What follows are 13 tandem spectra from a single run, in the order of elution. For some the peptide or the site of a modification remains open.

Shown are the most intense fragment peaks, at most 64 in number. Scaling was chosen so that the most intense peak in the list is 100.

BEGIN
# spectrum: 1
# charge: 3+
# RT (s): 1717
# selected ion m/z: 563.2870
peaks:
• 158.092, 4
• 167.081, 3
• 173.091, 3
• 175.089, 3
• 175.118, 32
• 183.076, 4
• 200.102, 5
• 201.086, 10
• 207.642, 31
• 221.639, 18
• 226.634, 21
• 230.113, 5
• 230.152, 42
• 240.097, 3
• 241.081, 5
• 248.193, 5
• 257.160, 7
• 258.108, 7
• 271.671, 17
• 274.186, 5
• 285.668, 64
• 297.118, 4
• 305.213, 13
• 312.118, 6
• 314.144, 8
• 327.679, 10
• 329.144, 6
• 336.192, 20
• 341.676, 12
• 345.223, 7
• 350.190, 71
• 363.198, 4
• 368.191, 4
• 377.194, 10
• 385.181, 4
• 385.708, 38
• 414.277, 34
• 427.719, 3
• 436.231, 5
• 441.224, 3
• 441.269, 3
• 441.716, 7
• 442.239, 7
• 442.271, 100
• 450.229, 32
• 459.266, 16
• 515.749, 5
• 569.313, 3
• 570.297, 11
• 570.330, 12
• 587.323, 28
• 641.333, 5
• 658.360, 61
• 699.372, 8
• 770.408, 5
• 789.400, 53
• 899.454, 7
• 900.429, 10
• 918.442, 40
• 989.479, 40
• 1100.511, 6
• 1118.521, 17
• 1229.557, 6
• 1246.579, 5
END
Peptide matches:
- [+304.2071]-HQEAEMAQNAVR	99%
Cleavages seen: 11 of 11
Explained peaks: y1-17 at 158.09; int. EA-28 at 173.09; y1 at 175.12; int. EA-18 at 183.08; int. AQ at 200.10; int. EA at 201.09; b1(2+) at 221.64; int. QE-28 at 230.11; int. QE-18 at 240.10; y2-17 at 257.16; int. QE at 258.11; y2 at 274.19; b2(2+) at 285.67; tag ion at 305.21; int. AQN at 314.14; int. QEA at 329.14; b3-17(2+) at 341.68; y3 at 345.22; b3(2+) at 350.19; b4-17(2+) at 377.19; int. AQNA at 385.18; b4(2+) at 385.71; a1 at 414.28; b5-18(2+) at 441.22; b5-17(2+) at 441.72; y4-17 at 442.24; b1 at 442.27; b5(2+) at 450.23; y4 at 459.27; b6(2+) at 515.75; y5-17 at 570.30; b2 at 570.33; y5 at 587.32; y6-17 at 641.33; y6 at 658.36; b3 at 699.37; b4 at 770.41; y7 at 789.40; b5 at 899.45; y8-18 at 900.43; y8 at 918.44; y9 at 989.48; y10-18 at 1100.51; y10 at 1118.52; y11-17 at 1229.56; y11 at 1246.58

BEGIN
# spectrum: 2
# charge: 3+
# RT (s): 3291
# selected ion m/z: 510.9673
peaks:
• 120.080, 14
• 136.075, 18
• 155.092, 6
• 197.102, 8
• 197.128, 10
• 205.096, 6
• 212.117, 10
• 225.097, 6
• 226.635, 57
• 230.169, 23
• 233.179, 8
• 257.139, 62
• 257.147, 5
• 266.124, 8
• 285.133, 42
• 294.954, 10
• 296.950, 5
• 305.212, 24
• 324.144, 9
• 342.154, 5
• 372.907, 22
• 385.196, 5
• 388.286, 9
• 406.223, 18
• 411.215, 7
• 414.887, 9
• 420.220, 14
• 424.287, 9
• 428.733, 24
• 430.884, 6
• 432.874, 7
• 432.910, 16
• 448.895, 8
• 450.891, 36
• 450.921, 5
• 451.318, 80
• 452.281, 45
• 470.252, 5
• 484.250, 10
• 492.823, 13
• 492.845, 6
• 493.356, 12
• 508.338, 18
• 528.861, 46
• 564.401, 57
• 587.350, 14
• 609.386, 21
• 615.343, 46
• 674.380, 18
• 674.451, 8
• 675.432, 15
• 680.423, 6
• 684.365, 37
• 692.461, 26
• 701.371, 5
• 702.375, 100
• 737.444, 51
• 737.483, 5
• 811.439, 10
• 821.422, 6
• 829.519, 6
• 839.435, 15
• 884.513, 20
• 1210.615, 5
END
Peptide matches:
- [+304.2071]-FYSHQLK[+304.2071]	99%
Cleavages seen: 6 of 6
Explained peaks: immonium F at 120.08; immonium Y at 136.08; int. SH-28 at 197.10; int. SH at 225.10; int. HQ at 266.12; tag ion at 305.21; b4-18(2+) at 411.22; b4(2+) at 420.22; a1 at 424.29; y1 at 451.32; b1 at 452.28; b5(2+) at 484.25; y2 at 564.40; a2 at 587.35; b2 at 615.34; a3 at 674.38; y3-18 at 674.45; y3-17 at 675.43; b3-18 at 684.37; y3 at 692.46; b3 at 702.38; a4 at 811.44; b4-18 at 821.42; y4 at 829.52; b4 at 839.44

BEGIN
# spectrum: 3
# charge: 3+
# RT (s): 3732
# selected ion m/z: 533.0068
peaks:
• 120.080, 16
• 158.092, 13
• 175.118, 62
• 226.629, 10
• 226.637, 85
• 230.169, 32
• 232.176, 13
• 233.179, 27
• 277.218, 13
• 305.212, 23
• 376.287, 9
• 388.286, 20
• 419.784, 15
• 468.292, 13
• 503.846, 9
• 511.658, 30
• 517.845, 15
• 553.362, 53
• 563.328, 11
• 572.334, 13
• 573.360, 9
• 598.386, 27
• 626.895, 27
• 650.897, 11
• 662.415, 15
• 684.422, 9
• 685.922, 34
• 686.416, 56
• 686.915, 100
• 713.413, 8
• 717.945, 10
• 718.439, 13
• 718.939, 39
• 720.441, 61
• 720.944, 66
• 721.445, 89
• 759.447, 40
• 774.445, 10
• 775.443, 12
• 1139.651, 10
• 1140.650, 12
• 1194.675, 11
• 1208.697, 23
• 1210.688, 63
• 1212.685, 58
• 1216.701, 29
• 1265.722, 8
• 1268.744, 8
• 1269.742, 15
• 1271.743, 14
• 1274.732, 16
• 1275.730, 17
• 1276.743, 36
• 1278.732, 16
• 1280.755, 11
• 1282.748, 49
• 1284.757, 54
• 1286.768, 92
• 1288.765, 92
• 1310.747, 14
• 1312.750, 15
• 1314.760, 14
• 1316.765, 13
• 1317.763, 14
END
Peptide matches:
- [+304.2071]-TK[+304.2071]PVAFAVR	90%
Cleavages seen: 6 of 8
Explained peaks: immonium F at 120.08; y1-17 at 158.09; y1 at 175.12; tag ion at 305.21; b2(2+) at 419.78; b4(2+) at 517.85; b5(2+) at 553.36; y5 at 563.33; b6(2+) at 626.90; b7(2+) at 662.42; y7 at 759.45

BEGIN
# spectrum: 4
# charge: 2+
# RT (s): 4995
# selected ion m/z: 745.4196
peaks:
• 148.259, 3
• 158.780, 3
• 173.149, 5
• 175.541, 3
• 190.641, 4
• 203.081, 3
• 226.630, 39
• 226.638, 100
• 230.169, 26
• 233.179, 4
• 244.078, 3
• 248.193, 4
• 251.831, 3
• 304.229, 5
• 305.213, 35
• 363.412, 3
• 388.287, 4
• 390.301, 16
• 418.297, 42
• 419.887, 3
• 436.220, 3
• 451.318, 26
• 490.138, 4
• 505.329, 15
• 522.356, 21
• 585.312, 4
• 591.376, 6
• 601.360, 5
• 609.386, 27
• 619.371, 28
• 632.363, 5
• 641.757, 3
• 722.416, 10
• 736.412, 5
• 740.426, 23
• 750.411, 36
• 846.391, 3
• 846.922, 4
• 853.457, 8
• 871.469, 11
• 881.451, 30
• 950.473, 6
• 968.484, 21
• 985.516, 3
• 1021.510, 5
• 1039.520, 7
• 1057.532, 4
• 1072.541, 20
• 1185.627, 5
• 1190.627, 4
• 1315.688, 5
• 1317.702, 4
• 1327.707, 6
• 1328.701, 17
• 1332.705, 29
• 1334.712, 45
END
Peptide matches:
- [+304.2071]-LSNMMSAK[+304.2071]	99%
Cleavages seen: 7 of 7
Explained peaks: tag ion at 305.21; a1 at 390.30; b1 at 418.30; y1 at 451.32; b2 at 505.33; y2 at 522.36; a3 at 591.38; b3-18 at 601.36; y3 at 609.39; b3 at 619.37; y4-18 at 722.42; precursor-18(2+) at 736.41; y4 at 740.43; b4 at 750.41; y5-18 at 853.46; y5 at 871.47; b5 at 881.45; b6-18 at 950.47; b6 at 968.48; y6 at 985.52; b7-18 at 1021.51; b7 at 1039.52; y7 at 1072.54

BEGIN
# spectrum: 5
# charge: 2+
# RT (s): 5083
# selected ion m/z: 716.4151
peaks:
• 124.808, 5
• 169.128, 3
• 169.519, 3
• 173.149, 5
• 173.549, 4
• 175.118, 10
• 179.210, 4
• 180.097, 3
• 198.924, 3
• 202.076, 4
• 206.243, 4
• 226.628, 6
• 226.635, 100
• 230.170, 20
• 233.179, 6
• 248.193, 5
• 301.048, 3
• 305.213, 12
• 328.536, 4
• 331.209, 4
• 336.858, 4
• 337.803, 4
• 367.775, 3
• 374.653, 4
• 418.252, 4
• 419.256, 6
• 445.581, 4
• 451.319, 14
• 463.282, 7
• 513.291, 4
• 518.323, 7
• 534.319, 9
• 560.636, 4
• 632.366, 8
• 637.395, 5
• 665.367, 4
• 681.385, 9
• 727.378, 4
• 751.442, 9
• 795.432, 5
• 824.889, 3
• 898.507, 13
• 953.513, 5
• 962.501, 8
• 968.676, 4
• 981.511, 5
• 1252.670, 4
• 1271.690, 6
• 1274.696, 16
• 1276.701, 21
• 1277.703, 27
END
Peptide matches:
- [+304.2071]-GTAFGGWK[+304.2071]	98%
Cleavages seen: 5 of 7
Explained peaks: tag ion at 305.21; y1 at 451.32; b2 at 463.28; b3 at 534.32; y2 at 637.40; b4 at 681.39; y4 at 751.44; b6 at 795.43; y5 at 898.51; a7 at 953.51; b7 at 981.51

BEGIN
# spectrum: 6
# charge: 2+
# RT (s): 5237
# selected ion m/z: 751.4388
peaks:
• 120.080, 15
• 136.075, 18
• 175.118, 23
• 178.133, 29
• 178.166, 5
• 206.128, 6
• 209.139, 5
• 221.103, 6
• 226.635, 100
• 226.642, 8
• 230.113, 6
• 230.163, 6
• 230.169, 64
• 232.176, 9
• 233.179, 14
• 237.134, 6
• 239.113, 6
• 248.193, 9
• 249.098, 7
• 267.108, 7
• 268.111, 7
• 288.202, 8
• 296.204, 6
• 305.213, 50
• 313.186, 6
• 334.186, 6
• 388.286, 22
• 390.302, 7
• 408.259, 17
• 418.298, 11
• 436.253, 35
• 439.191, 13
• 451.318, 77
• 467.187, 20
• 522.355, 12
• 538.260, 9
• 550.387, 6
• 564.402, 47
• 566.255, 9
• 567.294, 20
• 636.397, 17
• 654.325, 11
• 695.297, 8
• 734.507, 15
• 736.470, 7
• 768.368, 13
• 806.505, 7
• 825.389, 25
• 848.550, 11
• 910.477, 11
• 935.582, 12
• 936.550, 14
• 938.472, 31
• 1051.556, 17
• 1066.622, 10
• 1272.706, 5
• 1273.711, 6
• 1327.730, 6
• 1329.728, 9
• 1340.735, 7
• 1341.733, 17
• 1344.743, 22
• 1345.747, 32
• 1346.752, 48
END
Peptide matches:
- [+304.2071]-MMSNGILK[+304.2071]	99%
Cleavages seen: 7 of 7
Explained peaks: tag ion at 305.21; a1 at 408.26; b1 at 436.25; y1 at 451.32; y2 at 564.40; b2 at 567.29; b3 at 654.33; y4 at 734.51; b4 at 768.37; b5 at 825.39; y5 at 848.55; a6 at 910.48; y6 at 935.58; b6 at 938.47; b7 at 1051.56; y7 at 1066.62

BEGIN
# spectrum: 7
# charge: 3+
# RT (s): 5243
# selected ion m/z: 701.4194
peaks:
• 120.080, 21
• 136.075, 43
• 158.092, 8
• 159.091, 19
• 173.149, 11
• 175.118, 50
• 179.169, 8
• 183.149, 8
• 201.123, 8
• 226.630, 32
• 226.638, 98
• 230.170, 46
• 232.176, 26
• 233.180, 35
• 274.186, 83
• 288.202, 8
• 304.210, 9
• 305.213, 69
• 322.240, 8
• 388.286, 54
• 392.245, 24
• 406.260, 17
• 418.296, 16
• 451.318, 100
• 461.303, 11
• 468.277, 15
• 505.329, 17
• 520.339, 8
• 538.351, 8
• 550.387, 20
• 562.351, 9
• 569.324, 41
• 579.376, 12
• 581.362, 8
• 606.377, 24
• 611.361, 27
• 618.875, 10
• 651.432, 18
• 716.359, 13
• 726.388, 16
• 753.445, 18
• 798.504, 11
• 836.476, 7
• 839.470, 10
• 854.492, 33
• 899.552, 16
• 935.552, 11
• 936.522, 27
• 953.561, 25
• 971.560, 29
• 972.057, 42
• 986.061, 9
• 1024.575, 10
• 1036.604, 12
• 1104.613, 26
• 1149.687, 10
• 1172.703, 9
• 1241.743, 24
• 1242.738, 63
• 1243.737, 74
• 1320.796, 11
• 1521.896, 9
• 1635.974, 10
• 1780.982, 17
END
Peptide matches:
- [+304.2071]-YLTTAVITNK[+304.2071]DVR	98%
Cleavages seen: 8 of 12
Explained peaks: immonium Y at 136.08; y1-17 at 158.09; y1 at 175.12; y2 at 274.19; tag ion at 305.21; b1 at 468.28; b2 at 581.36; b5-18 at 836.48; b5 at 854.49; y5 at 935.55; b6 at 953.56; y6 at 1036.60; y7 at 1149.69; y11 at 1521.90

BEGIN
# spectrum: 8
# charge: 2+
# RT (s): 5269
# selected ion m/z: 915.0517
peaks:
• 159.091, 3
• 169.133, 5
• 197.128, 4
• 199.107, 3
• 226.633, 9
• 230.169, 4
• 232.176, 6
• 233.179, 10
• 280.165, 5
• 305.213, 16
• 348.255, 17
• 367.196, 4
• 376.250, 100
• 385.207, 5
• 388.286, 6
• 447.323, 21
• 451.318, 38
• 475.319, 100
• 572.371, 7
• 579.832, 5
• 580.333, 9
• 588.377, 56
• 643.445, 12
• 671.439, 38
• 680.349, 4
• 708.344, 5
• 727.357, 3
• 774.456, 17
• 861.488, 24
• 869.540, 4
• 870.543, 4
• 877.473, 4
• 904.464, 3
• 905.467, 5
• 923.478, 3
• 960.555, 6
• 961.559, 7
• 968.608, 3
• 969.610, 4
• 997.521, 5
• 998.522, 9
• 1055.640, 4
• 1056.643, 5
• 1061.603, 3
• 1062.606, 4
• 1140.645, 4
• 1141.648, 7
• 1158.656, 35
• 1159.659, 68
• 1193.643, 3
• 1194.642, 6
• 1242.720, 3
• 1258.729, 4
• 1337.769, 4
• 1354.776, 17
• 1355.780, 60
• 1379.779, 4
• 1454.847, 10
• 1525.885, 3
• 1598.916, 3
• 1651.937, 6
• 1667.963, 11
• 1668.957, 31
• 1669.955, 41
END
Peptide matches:
- [+304.2071]-AVPVPTVSWHK[+304.2071]	99%
Cleavages seen: 10 of 10
Explained peaks: immonium W at 159.09; int. VP-28 at 169.13; int. VP at 197.13; int. PT at 199.11; tag ion at 305.21; a1 at 348.26; b1 at 376.25; int. PTVS at 385.21; a2 at 447.32; y1 at 451.32; b2 at 475.32; b3 at 572.37; y7(2+) at 579.83; y2 at 588.38; a4 at 643.45; b4 at 671.44; int. PTVSWH at 708.34; y3 at 774.46; y4 at 861.49; b6 at 869.54; y5 at 960.56; y5 13C at 961.56; b7 at 968.61; b8 at 1055.64; b8 13C at 1056.64; y6 at 1061.60; y7-18 at 1140.65; y7 at 1158.66; y9 at 1354.78

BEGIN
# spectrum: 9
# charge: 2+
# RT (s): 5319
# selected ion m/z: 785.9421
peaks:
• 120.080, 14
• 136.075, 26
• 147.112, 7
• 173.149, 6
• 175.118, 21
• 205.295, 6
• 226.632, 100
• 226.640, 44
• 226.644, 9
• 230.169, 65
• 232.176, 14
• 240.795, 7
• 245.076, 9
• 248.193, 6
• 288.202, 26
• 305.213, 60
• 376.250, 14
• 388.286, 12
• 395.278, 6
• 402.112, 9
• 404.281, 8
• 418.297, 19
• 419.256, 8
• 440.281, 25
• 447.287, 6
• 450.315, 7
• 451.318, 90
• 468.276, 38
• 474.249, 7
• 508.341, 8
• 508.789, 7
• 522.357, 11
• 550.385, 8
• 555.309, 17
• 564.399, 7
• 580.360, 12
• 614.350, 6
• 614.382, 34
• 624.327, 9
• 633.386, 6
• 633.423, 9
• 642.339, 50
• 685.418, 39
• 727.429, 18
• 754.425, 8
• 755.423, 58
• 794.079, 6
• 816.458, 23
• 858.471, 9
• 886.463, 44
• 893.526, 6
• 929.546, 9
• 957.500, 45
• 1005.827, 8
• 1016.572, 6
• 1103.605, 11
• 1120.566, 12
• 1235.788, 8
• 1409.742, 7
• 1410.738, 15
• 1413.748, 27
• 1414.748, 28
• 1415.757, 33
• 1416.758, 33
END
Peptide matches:
- [+304.2071]-YSSLMAYK[+304.2071]	99%
Cleavages seen: 7 of 7
Explained peaks: immonium Y at 136.08; tag ion at 305.21; a1 at 440.28; y1 at 451.32; b1 at 468.28; y6(2+) at 508.79; b2 at 555.31; a3 at 614.35; y2 at 614.38; b3-18 at 624.33; b3 at 642.34; y3 at 685.42; a4 at 727.43; b4 at 755.42; y4 at 816.46; a5 at 858.47; b5 at 886.46; y5 at 929.55; b6 at 957.50; y6 at 1016.57; y7 at 1103.61; b7 at 1120.57

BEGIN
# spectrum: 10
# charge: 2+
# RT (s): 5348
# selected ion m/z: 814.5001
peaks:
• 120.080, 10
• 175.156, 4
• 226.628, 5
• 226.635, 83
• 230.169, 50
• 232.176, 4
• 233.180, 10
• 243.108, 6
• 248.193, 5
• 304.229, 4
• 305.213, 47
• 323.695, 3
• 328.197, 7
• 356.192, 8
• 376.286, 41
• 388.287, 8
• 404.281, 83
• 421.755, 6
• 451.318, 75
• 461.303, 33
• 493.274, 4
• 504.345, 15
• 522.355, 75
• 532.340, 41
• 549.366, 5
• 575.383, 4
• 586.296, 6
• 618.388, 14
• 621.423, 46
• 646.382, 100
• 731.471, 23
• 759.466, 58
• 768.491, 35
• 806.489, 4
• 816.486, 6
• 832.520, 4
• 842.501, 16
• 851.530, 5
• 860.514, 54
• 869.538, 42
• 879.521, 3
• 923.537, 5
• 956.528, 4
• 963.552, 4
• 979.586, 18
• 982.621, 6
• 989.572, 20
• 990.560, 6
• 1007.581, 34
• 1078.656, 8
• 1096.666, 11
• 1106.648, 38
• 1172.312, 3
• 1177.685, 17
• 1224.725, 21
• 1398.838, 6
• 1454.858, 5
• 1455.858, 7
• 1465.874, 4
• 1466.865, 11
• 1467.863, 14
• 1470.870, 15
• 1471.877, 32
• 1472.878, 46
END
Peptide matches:
- [+304.2071]-VGANITFVAK[+304.2071]	99%
Cleavages seen: 9 of 9
Explained peaks: immonium F at 120.08; int. GAN at 243.11; tag ion at 305.21; int. GANI at 356.19; a1 at 376.29; b1 at 404.28; y1 at 451.32; b2 at 461.30; a3 at 504.35; y2 at 522.36; b3 at 532.34; a4 at 618.39; y3 at 621.42; b4 at 646.38; a5 at 731.47; b5 at 759.47; y4 at 768.49; a6 at 832.52; b6-18 at 842.50; y5-18 at 851.53; b6 at 860.51; y5 at 869.54; a7 at 979.59; y6 at 982.62; b7-18 at 989.57; b7-17 at 990.56; b7 at 1007.58; y7-18 at 1078.66; y7 at 1096.67; b8 at 1106.65; b9 at 1177.69; y9 at 1224.73

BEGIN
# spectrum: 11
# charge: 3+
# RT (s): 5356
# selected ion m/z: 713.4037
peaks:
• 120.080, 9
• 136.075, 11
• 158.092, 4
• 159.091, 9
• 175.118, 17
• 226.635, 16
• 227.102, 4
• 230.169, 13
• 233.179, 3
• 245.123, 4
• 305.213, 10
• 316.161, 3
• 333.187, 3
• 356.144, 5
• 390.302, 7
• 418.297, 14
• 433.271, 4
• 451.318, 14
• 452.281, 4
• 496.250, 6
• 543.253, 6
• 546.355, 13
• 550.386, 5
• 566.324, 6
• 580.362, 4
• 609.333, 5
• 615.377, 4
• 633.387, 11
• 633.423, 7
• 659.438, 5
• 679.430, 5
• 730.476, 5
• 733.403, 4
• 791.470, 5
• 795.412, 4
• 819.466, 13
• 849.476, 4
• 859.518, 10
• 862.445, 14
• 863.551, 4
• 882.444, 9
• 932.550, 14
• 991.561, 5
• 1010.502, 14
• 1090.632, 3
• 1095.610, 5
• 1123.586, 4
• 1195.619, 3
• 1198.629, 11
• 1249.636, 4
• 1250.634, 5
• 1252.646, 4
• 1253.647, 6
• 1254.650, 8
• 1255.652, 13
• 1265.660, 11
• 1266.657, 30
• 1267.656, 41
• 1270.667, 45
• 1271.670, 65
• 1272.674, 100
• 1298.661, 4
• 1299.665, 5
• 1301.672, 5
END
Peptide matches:
- [+304.2071]-QLLAEMVQSHM[+15.9949]VK[+304.2071]	60%
- [+304.2071]-QLLAEM[+15.9949]VQSHMVK[+304.2071]	25%
The peaks do not settle the modification site.
Explained peaks (first sequence): tag ion at 305.21; b1 at 433.27; y1 at 451.32; b2 at 546.36; y2 at 550.39; y3-64 at 633.42; b3 at 659.44; b4 at 730.48; b5 at 859.52

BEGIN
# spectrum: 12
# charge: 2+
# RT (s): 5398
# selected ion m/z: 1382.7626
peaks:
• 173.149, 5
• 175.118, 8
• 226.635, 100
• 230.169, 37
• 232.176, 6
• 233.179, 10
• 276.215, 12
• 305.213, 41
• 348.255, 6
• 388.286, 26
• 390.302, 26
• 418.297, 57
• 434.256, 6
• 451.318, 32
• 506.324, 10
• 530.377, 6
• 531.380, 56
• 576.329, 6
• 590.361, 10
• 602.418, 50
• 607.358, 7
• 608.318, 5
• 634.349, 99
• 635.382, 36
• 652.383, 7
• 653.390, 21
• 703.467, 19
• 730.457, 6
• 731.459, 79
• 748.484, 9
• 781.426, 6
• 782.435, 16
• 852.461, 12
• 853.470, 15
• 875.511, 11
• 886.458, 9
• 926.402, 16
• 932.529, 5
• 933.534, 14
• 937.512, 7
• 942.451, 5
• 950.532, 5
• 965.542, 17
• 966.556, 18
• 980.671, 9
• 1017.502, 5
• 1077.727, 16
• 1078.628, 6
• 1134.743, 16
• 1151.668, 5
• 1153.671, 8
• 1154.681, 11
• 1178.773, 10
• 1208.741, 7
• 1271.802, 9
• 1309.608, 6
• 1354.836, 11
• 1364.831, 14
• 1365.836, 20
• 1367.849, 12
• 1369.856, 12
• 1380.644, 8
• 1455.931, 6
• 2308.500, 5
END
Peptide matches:
- [+304.2071]-DGVYFMYEALHGPPK[+304.2071]K[+304.2071]	90%
Cleavages seen: 10 of 15
Explained peaks: tag ion at 305.21; y1 at 451.32; b3 at 576.33; b5 at 886.46; y3 at 980.67; b6 at 1017.50; y4 at 1077.73; y5 at 1134.74; y6 at 1271.80; b8 at 1309.61; y7-17 at 1367.85; b9 at 1380.64; y8 at 1455.93

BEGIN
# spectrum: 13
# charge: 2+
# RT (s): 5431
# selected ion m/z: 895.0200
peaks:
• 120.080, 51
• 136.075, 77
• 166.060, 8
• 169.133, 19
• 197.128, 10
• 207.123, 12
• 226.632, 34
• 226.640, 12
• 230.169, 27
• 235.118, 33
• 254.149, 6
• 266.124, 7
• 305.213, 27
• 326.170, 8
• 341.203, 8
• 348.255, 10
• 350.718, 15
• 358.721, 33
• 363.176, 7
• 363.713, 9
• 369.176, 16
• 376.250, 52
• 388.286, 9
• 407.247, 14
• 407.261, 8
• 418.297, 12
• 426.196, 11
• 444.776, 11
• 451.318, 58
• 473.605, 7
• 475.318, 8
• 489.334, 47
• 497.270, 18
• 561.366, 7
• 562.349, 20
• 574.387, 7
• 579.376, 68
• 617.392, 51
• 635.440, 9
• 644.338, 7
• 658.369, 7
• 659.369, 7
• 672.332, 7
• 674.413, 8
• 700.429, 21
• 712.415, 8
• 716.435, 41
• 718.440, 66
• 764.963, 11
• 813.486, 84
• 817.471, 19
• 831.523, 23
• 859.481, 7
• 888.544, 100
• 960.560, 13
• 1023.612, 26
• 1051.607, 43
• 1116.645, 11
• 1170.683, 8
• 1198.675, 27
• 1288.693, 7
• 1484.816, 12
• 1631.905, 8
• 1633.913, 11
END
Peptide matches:
- [+304.2071]-LGVQDLFSSSK[+304.2071]	90%
Cleavages seen: 7 of 10
Explained peaks: immonium F at 120.08; tag ion at 305.21; b1 at 418.30; y1 at 451.32; b2 at 475.32; b3 at 574.39; y4 at 712.42; b5 at 817.47; y5 at 859.48

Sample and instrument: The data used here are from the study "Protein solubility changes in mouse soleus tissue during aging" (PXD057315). In terms of species, the sample is from Mus musculus. The sample: run type: fraction series; material: soleus muscle; fraction: 30. Proteins were proteolysed with trypsin. MS/MS on Orbitrap Exploris 480, fragmentation by HCD.